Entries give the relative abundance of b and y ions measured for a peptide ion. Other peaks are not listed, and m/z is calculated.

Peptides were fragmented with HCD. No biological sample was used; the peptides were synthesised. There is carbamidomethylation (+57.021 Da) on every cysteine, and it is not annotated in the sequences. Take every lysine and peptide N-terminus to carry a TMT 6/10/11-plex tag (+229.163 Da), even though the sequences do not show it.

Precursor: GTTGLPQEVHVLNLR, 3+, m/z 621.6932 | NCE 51
175.1190	23	y1
287.1917	11	b1
288.2030	6	y2
376.2323	1	y6²⁺
388.2393	18	b2
402.2459	6	y3
489.2870	33	b3
490.2878	5	y8²⁺
515.3300	17	y4
546.3085	100	b4
614.3984	18	y5
659.3926	40	b5
751.4573	10	y6
850.5258	4	y7
884.5039	3	b7
979.5684	2	y8
1013.5465	3	b8
1204.6797	1	y10

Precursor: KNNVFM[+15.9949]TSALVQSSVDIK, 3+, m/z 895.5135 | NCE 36
351.2392	4	b2²⁺
376.2757	88	y1
408.2606	14	b3²⁺
457.7948	19	b4²⁺
489.3598	88	y2
531.3290	38	b5²⁺
587.4281	5	b1
604.3867	48	y3
604.8467	36	b6²⁺
609.3688	5	y9²⁺
644.8873	6	y10²⁺
655.3705	25	b7²⁺
688.4033	14	y11²⁺
698.8866	54	b8²⁺
703.4551	26	y4
734.4052	100	b9²⁺
790.4872	38	y5
790.9471	60	b10²⁺
815.5140	10	b3
840.4814	21	b11²⁺
877.5192	70	y6
885.9791	11	y14²⁺
904.5107	12	b12²⁺
914.5824	14	b4
1005.5778	54	y7
1061.6508	12	b5
1104.6462	40	y8
1288.7673	9	y10
1375.7994	10	y11
1396.7659	6	b8

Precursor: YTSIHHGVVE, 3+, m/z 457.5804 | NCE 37
148.0604	59	y1
247.1288	13	y2
393.2336	11	b1
416.2318	14	b5²⁺
484.7612	21	b6²⁺
494.2812	12	b2
513.2719	93	b7²⁺
562.8062	9	b8²⁺
581.3132	57	b3
694.3973	77	b4
831.4562	100	b5

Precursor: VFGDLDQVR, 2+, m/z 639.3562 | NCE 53
175.1190	100	y1
259.1401	3	y4²⁺
274.1874	15	y2
329.2386	54	b1
402.2459	58	y3
476.3070	15	b2
517.2729	4	y4
533.3285	13	b3
648.3555	70	b4
761.4395	3	b5
802.4053	1	y7
876.4664	7	b6
949.4738	1	y8

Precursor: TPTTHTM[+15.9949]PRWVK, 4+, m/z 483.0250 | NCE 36
331.2179	100	b1
376.2757	55	y1
384.2161	14	b5²⁺
433.9113	20	y8³⁺
434.7399	14	b6²⁺
457.7923	46	y5²⁺
467.5938	2	y9³⁺
475.3441	21	y2
508.2576	4	b7²⁺
529.3184	54	b3
531.3100	21	y6²⁺
533.6273	4	y11³⁺
581.8339	79	y7²⁺
630.3660	84	b4
650.3633	27	y8²⁺
661.4235	21	y3
700.8871	11	y9²⁺
751.4110	5	y10²⁺
767.4249	4	b5

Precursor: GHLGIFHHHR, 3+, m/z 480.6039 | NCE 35
156.5926	9	y2²⁺
175.1190	98	y1
212.6289	9	b2²⁺
225.1220	30	y3²⁺
269.1710	9	b3²⁺
287.1917	7	b1
293.6515	35	y4²⁺
297.6817	96	b4²⁺
312.1779	99	y2
354.2237	23	b5²⁺
367.1857	24	y5²⁺
424.2506	96	b2
427.7579	10	b6²⁺
449.2368	100	y3
452.2385	12	y7²⁺
496.2874	11	b7²⁺
537.3347	20	b3
564.8168	7	b8²⁺
586.2957	71	y4
594.3561	85	b4
633.3463	9	b9²⁺
707.4402	33	b5
733.3641	49	y5
846.4482	8	y6
854.5086	26	b6
903.4696	18	y7
991.5675	8	b7

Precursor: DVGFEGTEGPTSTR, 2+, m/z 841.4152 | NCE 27
175.1190	31	y1
276.1666	9	y2
345.1971	94	b1
363.1987	10	y3
444.2656	52	b2
501.2870	20	b3
561.2991	8	y5
618.3206	100	y6
648.3555	26	b4
747.3632	8	y7
777.3980	49	b5
834.4195	13	b6
848.4108	3	y8
905.4323	47	y9
935.4672	13	b7
1034.4749	11	y10
1064.5098	47	b8
1121.5312	14	b9
1181.5433	7	y11
1238.5648	21	y12
1319.6317	4	b11
1337.6332	22	y13

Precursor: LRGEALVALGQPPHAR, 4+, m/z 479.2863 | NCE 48
175.1190	38	y1
192.1111	9	y3²⁺
240.6375	16	y4²⁺
246.1561	21	y2
250.1813	3	b2²⁺
278.6920	2	b3²⁺
289.1639	6	y5²⁺
343.2133	37	b4²⁺
343.2543	4	b1
378.7319	47	b5²⁺
383.2150	26	y3
435.2740	100	b6²⁺
480.2677	73	y4
484.8082	85	b7²⁺
499.3554	3	b2
520.3267	50	b8²⁺
576.8687	2	b9²⁺
577.3205	41	y5
605.3795	2	b10²⁺
669.4088	4	b11²⁺
685.4194	9	b4
756.4565	16	b5
762.4006	3	y7
869.5406	30	b6
968.6090	11	b7
1039.6461	7	b8

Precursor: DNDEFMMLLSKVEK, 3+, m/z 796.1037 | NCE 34
345.1971	40	b1
376.2757	87	y1
459.2401	14	b2
481.3260	19	y4²⁺
505.3183	54	y2
524.8420	65	y5²⁺
574.2670	100	b3
581.3840	36	y6²⁺
604.3867	55	y3
637.9260	20	y7²⁺
703.3096	43	b4
703.4463	26	y8²⁺
768.9665	22	y9²⁺
842.5007	28	y10²⁺
850.3781	54	b5
891.9622	37	b11²⁺
907.0220	50	y11²⁺
941.4964	32	b12²⁺
961.6447	19	y4
964.5355	23	y12²⁺
981.4185	57	b6
1006.0176	34	b13²⁺
1021.5569	29	y13²⁺
1048.6766	59	y5
1112.4590	45	b7
1161.7607	32	y6
1225.5431	35	b8
1274.8448	13	y7
1338.6271	13	b9

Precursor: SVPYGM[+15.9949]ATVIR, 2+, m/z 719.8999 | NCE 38
175.1190	44	y1
288.2030	8	y2
317.2022	100	b1
387.2714	15	y3
416.2707	91	b2
488.3191	6	y4
512.2682	2	y9²⁺
513.3234	3	b3
559.3562	11	y5
676.3867	11	b4
733.4082	18	b5
763.4131	2	y7
880.4436	3	b6
926.4764	2	y8
951.4807	2	b7
1023.5292	9	y9
1052.5284	2	b8
1151.5968	2	b9

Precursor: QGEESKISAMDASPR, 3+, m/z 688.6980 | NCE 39
175.1190	26	y1
272.1717	12	y2
358.2288	20	b1
359.2037	6	y3
415.2502	4	b2
430.2408	100	y4
544.2928	11	b3
545.2678	3	y5
559.3163	20	b6²⁺
615.8583	14	b7²⁺
652.8633	3	y10²⁺
659.3744	14	b8²⁺
673.3354	10	b4
676.3083	4	y6
694.8929	14	b9²⁺
696.3793	12	y11²⁺
747.3454	5	y7
760.4131	10	b10²⁺
760.9006	8	y12²⁺
817.9266	66	b11²⁺
825.4219	3	y13²⁺
834.3774	10	y8
853.4452	9	b12²⁺
853.9327	20	y14²⁺
896.9612	9	b13²⁺
945.4876	14	b14²⁺
947.4615	10	y9